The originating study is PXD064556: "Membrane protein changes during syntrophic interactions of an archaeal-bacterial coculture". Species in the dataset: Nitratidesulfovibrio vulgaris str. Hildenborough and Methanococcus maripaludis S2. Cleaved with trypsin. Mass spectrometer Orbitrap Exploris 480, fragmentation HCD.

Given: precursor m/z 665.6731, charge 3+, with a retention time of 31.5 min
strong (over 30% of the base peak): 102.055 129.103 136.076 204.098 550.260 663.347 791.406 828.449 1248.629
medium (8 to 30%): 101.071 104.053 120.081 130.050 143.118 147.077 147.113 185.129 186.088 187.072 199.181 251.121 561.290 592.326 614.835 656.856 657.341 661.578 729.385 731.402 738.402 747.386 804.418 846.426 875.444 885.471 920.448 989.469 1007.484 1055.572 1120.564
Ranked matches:
1. RYTELQESLQKVMGQGQ: firm, 99%
Modified residues: none | Explained intensity: 56% | Cleavages seen: 10 of 16 | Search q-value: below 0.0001 | Stretches of unproven order: R1-E4, K11-V12, M13-Q15
Assignments: 101.071: immonium Q, 102.055: immonium E, 104.053: immonium M, 130.050: y1-NH3, 136.076: immonium Y, 147.077: y1, 186.088: y2-H2O, 187.072: y2-NH3, 204.098: y2, 550.260: b4, 663.347: b5, 729.385: b12-H2O++, 738.402: b12++, 747.386: y7, 791.406: b6, 875.444: y8, 920.448: b7, 989.469: b8-H2O, 1007.484: b8, 1120.564: b9, 1248.629: b10